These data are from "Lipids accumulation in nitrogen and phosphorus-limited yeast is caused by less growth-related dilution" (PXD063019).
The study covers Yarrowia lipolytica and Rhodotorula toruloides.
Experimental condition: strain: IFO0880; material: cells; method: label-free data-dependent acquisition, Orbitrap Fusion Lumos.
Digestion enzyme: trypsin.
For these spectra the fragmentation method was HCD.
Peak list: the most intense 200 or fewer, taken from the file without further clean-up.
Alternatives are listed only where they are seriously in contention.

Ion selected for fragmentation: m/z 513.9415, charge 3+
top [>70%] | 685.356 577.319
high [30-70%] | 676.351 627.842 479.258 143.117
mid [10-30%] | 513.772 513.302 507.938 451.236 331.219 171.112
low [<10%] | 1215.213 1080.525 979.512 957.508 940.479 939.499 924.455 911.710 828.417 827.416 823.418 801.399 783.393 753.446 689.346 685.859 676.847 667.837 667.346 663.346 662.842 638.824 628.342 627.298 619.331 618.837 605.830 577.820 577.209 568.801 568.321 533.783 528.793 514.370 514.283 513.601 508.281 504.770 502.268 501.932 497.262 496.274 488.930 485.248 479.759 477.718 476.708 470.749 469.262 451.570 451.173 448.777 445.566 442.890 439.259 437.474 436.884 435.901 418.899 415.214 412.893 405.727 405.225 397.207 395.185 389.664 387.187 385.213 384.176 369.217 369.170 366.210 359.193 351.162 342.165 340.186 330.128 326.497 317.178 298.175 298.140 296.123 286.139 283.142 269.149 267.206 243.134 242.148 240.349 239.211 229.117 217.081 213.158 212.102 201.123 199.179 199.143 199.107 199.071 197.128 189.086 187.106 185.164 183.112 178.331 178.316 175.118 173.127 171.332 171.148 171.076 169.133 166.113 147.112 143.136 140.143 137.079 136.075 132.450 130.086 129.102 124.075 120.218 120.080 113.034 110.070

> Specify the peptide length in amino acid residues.
Residue count: 14.

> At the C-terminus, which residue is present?
Arginine (R)

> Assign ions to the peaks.
175.118 [y1], 331.219 [y2], 166.113 [y2 2+], 366.210 [y6 2+], 957.508 [y8], 479.258 [y8 2+], 528.793 [y9 2+], 577.319 [y10 2+], 627.842 [y11 2+], 418.899 [y11 3+], 685.356 [y12 2+], 171.112 [b2], 286.139 [b3], 387.187 [b4], 939.499 [y8-H2O], 940.479 [y8-NH3], 470.749 [y8-NH3 2+], 568.801 [y10-NH3 2+], 618.837 [y11-H2O 2+], 619.331 [y11-NH3 2+], 676.351 [y12-H2O 2+], 143.117 [a2], 359.193 [a4], 507.938 [precursor-H2O 3+], 169.133 [internal-PV-CO], 189.086 [internal-DT-CO], 197.128 [internal-PV], 199.071 [internal-DT-H2O], 199.107 [internal-TP], 201.123 [internal-LD-CO], 217.081 [internal-DT], 229.117 [internal-LD], 243.134 [internal-EL], 298.175 [internal-TPV], 340.186 [internal-PEL], 415.214 [internal-ELTA], 627.298 [internal-PELTAD], 479.759 [y8 2+ isotope], 577.820 [y10 2+ isotope], 628.342 [y11 2+ isotope], 676.847 [y12-H2O 2+ isotope], 685.859 [y12 2+ isotope]

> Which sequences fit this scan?
1. GLDTPVPELTADRR (0.99)